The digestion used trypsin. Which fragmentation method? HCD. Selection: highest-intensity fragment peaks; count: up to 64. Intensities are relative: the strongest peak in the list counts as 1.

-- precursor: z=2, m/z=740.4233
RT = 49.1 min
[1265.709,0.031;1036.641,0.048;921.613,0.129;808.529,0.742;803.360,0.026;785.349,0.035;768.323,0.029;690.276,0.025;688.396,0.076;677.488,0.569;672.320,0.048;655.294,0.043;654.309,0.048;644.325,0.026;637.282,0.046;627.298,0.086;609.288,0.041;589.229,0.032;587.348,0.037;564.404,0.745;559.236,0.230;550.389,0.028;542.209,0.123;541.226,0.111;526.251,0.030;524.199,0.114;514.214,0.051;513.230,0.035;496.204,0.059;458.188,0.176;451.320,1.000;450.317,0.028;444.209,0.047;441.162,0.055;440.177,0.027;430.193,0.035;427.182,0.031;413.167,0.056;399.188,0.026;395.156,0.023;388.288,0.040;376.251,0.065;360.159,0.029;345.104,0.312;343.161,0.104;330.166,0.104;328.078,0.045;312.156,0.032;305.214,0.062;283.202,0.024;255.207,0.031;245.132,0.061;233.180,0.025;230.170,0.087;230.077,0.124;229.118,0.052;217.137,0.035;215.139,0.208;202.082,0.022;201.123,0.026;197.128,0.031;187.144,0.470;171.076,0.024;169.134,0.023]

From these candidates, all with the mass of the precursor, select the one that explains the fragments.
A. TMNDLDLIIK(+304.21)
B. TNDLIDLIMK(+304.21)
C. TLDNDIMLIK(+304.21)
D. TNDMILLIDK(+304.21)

TLDNDIMLIK(+304.21), listed as C. b and y ions with a match: 5 for A, 5 for B, 13 for C and 1 for D.

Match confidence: near certain, 99%
Marked peaks:
* 187.144 = a2
* 197.128 = b2-H2O
* 201.123 = internal LD-CO
* 202.082 = internal DN-CO
* 215.139 = b2
* 217.137 = internal IM-CO
* 229.118 = internal LD
* 230.077 = internal DN
* 245.132 = internal IM
* 305.214 = intact tag
* 312.156 = b3-H2O
* 330.166 = b3
* 343.161 = internal LDN
* 345.104 = internal DND
* 360.159 = internal DIM
* 427.182 = b4-NH3
* 444.209 = b4
* 451.320 = y1
* 458.188 = internal LDND
* 541.226 = b5-H2O
* 542.209 = b5-NH3
* 559.236 = b5
* 564.404 = y2
* 644.325 = a6
* 654.309 = b6-H2O
* 655.294 = b6-NH3
* 672.320 = b6
* 677.488 = y3
* 785.349 = b7-H2O
* 803.360 = b7
* 808.529 = y4
* 921.613 = y5
* 1036.641 = y6
* 1265.709 = y8